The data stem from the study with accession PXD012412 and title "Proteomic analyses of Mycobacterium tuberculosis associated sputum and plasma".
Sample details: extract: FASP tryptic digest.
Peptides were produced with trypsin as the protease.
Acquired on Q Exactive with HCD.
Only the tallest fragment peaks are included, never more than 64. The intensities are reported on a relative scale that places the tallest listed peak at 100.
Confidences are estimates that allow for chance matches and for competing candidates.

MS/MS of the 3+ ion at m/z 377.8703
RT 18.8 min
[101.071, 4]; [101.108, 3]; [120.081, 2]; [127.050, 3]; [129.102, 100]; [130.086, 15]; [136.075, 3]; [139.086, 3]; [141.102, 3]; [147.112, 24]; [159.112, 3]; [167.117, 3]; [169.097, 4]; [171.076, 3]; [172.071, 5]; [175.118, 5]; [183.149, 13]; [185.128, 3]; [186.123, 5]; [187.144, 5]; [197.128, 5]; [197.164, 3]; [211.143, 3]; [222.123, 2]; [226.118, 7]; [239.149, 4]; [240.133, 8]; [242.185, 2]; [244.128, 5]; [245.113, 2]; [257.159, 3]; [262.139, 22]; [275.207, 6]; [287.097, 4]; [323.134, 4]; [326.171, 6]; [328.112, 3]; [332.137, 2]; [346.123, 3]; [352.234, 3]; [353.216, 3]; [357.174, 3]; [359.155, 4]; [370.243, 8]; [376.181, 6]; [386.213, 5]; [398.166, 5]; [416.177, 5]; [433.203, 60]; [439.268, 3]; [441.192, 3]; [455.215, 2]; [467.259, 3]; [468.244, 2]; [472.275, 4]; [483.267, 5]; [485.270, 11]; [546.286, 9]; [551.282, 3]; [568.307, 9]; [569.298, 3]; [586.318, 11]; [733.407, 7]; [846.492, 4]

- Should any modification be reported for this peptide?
  No.

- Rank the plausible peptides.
    KQLDTLGNDK (99%)

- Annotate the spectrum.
    147.112 y1
  262.139 y2
  376.181 y3
  433.203 y4
  546.286 y5
  257.159 b2
  370.243 b3
  485.270 b4
  586.318 b5
  129.102 y1-H2O
  130.086 y1-NH3
  244.128 y2-H2O
  245.113 y2-NH3
  359.155 y3-NH3
  416.177 y4-NH3
  239.149 b2-H2O
  240.133 b2-NH3
  120.081 b2-H2O++
  352.234 b3-H2O
  353.216 b3-NH3
  467.259 b4-H2O
  468.244 b4-NH3
  568.307 b5-H2O
  101.108 a1
  172.071 internal-GN
  287.097 internal-GND
  357.174 internal-QLD
  101.071 immonium Q

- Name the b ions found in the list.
  b2, b3, b4 and b5.